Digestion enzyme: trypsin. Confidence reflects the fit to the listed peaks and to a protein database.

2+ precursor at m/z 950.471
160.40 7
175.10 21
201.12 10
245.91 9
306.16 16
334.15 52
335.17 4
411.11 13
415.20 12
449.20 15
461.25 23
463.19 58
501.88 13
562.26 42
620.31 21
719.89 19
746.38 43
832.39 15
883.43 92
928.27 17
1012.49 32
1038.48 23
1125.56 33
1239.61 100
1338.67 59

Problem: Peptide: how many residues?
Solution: Its length is 16 residues.

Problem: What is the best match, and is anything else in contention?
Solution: FWEVVNLEHGIDQTGR
P(correct): 99%

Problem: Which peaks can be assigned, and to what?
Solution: 306.16 -> a2, 334.15 -> b2, 415.20 -> internal WEV, 461.25 -> y4, 463.19 -> b3, 562.26 -> b4, 620.31 -> y11 2+, 746.38 -> y7, 883.43 -> y8, 1012.49 -> y9, 1125.56 -> y10, 1239.61 -> y11, 1338.67 -> y12

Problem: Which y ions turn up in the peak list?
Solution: y4, y7, y8, y9, y10, y11 and y12.

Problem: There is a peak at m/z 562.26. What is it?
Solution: m/z 562.26 corresponds to b4, i.e. the first 4 residues (FWEV), charge 1+.